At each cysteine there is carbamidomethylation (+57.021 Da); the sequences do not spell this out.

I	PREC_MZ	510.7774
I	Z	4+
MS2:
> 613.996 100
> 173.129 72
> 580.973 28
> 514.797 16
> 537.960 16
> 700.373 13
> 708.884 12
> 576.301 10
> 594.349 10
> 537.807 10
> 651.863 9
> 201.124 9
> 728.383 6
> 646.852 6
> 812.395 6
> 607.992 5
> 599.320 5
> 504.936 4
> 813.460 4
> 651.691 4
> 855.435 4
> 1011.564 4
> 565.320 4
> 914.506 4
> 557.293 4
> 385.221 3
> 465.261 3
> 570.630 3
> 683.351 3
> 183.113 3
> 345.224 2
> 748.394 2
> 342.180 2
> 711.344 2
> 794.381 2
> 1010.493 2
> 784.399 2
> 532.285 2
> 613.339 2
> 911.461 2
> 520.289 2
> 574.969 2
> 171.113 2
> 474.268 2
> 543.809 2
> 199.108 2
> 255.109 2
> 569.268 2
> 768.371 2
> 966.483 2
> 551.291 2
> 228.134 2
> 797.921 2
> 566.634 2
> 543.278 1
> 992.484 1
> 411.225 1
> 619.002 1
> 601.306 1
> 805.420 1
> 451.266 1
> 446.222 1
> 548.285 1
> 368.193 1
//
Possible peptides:
1. SILDRYYTPTISRERAV - high, 99%
Calculated mass: 2039.0800 Da
Mass error: +0.2 ppm
Organism: Mus musculus
Precursor neutral mass: 2039.080 Da
Peak identities: [(171.11, "y2-H2O"), (173.13, "a2"), (183.11, "b2-H2O"), (199.11, "int(TP)"), (201.12, "b2"), (345.22, "y3"), (385.22, "int(LDR)"), (411.23, "b4-H2O"), (474.27, "y4"), (514.80, "y9 2+"), (537.96, "y13 3+"), (548.29, "int(LDRY)"), (565.32, "y10 2+"), (576.30, "y14 3+"), (613.34, "y5-NH3"), (614.00, "y15 3+"), (646.85, "y11 2+"), (651.69, "y16 3+"), (700.37, "y6-NH3"), (728.38, "y12 2+"), (748.39, "b6"), (797.92, "y13-NH3 2+"), (813.46, "y7-NH3"), (855.44, "y14-NH3 2+"), (911.46, "b7"), (914.51, "y8-NH3"), (1011.56, "y9-NH3")]

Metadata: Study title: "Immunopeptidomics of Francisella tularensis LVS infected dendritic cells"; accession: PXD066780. The study identifies MHC class II peptides from Francisella tularensis presented by mouse bone marrow-derived dendritic cells infected with the LVS strain or its dsbA deletion mutant, with lipopolysaccharide-stimulated uninfected cells as controls. It also compares the proteomes of in vitro cultured LVS and LVS dsbA mutant bacteria by label-free quantitation. The experiment did not involve protease digestion of the sample. The spectra were recorded on Q Exactive.